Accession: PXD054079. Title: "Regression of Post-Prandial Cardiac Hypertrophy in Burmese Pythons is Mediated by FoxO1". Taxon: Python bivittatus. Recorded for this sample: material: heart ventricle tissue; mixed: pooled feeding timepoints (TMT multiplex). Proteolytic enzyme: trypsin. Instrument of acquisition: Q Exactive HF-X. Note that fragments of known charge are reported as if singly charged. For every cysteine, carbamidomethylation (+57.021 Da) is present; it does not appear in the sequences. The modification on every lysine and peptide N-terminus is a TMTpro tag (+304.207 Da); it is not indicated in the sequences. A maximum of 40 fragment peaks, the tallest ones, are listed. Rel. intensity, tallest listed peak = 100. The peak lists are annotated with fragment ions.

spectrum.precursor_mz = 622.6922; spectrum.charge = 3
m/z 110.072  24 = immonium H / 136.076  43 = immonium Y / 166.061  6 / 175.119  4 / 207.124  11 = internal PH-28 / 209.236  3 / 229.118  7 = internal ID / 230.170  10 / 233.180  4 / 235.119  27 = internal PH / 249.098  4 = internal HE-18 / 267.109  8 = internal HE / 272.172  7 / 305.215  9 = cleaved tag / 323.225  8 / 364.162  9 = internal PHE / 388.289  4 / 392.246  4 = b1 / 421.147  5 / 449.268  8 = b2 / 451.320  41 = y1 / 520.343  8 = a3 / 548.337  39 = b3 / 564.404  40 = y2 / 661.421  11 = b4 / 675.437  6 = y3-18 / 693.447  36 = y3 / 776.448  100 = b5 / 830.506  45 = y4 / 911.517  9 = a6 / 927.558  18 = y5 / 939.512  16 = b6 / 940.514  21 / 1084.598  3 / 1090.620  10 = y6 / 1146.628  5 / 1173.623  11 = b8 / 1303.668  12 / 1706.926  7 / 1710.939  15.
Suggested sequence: SGVIDYPHEIK 99%
PTMs: only the fixed ones; Elemental formula: C73[13C]14H138N16[15N]4O24; Monoisotopic mass: 1865.0544 Da; Mass error: +0.2 ppm; Explained intensity: 83%; Backbone bonds with an ion: 10 of 10; Organism: Python bivittatus; Measured neutral mass: 1865.055 Da; Residues the ladder does not order: none